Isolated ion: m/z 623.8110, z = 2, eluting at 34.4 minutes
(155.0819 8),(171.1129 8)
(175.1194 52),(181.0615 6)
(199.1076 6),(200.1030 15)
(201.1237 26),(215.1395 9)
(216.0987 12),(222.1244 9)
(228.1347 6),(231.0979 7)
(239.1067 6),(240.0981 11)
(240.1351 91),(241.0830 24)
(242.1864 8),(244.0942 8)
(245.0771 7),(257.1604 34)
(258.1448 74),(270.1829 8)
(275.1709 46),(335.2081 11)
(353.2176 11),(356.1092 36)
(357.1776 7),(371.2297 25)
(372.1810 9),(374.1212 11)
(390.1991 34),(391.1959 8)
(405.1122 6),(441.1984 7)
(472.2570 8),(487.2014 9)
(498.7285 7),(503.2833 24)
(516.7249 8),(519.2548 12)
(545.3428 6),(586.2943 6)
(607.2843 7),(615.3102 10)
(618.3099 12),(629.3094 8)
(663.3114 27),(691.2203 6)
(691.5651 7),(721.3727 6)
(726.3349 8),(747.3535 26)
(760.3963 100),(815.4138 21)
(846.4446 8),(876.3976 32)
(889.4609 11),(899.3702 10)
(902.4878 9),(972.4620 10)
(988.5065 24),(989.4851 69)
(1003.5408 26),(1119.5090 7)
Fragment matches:
275.1709	y2 +QK
390.1991	y3 +D
503.2833	y4 +I
618.3099	y5 +D
747.3535	y6 +E
876.3976	y7 +E
989.4851	y8 +L
258.1448	b2 +EK
371.2297	b3 +L
629.3094	b5 +EE
972.4620	b8 +DID
257.1604	y2-H2O
240.1351	b2-H2O
353.2176	b3-H2O
726.3349	b6-H2O
216.0987	int DQ-CO
242.1864	int KL
244.0942	int DQ
245.0771	int ED
356.1092	int EED-H2O
357.1776	int IDQ
374.1212	int EED
487.2014	int LEED
Candidates, best first:
  EKLEEDIDQK (confidence 0.99)
Elemental formula: C52H87N13O22 | Calculated mass: 1245.6089 Da | Precursor error: -1.1 ppm | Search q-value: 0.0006 | Precursor neutral mass: 1245.607 Da | Stretches of unproven order: E1-K2, Q9-K10

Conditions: The proteins had been digested by trypsin. Fragmentation was carried out by HCD, with Q Exactive as the instrument.